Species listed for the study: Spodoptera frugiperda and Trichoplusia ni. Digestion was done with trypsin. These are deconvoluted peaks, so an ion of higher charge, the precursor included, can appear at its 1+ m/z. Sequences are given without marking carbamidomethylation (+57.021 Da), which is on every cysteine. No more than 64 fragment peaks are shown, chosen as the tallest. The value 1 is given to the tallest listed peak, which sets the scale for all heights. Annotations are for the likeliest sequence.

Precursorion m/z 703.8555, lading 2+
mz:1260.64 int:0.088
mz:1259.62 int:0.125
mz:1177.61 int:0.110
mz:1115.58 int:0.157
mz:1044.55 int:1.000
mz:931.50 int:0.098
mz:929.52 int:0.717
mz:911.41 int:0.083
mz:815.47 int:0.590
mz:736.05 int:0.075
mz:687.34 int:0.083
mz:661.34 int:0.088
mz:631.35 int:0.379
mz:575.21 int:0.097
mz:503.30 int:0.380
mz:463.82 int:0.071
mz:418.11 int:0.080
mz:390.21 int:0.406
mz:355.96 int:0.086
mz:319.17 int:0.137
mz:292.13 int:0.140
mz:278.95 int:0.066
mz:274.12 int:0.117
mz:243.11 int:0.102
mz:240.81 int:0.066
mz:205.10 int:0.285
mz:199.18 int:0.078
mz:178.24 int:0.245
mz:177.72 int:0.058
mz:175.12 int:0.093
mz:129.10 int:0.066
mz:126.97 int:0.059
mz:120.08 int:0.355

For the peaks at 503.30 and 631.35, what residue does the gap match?
Taking the difference yields 128.05, in agreement with glutamine (Q), residue mass 128.06.

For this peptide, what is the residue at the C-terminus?
Arginine, i.e. R.

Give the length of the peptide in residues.
The peptide has 14 residues.

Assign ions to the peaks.
  175.12 y1 +R
  319.17 y3 +GS
  390.21 y4 +A
  503.30 y5 +L
  631.35 y6 +Q
  815.47 y8 +IA
  929.52 y9 +N
  1044.55 y10 +D
  1115.58 y11 +A
  1259.62 y13 +GS
  205.10 b2 +FG
  292.13 b3 +S
  274.12 b3-H2O
  575.21 b6-NH3
  120.08 imm F

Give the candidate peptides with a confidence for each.
FGSADNIAQLAGSR, firm

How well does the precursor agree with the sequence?
The calculated m/z is 703.8548, so the error is +1.0 ppm.

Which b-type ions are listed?
b2 and b3.

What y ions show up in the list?
y1, y3, y4, y5, y6, y8, y9, y10, y11 and y13.

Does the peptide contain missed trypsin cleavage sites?
There are none.